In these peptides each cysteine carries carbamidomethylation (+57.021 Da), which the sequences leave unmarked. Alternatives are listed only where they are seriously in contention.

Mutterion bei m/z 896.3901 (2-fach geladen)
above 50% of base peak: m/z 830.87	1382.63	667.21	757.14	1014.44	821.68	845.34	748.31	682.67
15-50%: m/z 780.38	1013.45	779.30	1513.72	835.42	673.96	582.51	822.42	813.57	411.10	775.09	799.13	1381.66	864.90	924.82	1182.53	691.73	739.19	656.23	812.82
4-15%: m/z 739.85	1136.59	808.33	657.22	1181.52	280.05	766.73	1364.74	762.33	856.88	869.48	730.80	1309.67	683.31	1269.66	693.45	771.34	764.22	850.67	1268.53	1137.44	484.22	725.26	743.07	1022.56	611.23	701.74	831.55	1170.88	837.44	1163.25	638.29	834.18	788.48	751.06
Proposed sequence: HM[Oxidation]AQTANQDPASIMFN
How sure: 98%
Runners-up: n/a
Modified residues: oxidation on M2 | Molecular formula: C74H114N22O26S2 | Mass error: -3.3 ppm | Matched intensity: 22% | Bond coverage: 8 of 15 | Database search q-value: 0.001 | Protein: H(+)/Cl(-) exchange transporter 3 (Clcn3, P51791) | Measured neutral mass: 1790.766 Da | Order not fixed by the main ion series: H1-Q4, T5-A6, Q8-D9, P10-A11, F15-N16
Peak identities:
ion	m/z
y2	280.05
y3	411.10
b4	484.22
y5	611.23
b6-H2O	638.29
b6	656.23
b14 2+	757.14
y7-NH3	762.33
y7	779.30
b9	1013.45
y9	1022.56
y10	1136.59
y10 isotope	1137.44
b11	1181.52
b12	1268.53
b13-NH3	1364.74
b13	1381.66

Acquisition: Organism: Mus musculus. The study asks which proteins assemble with the endosomal chloride/proton exchangers ClC-3, ClC-4 and ClC-5, and identifies TMEM9 and TMEM9B as their beta-subunits. Membranes from mouse brains of several genotypes (wild type, transgenic Venus-ClC-3, TMEM9 or TMEM9B knockout) were solubilized and affinity-purified with several antibodies against TMEM9, TMEM9B or GFP, with control IgG as negative control, followed by mass spectrometry. For digestion, trypsin was used. The instrument was LTQ Orbitrap Elite, and the fragmentation method was CID. Expect fragment mass errors of up to 0.5 m/z.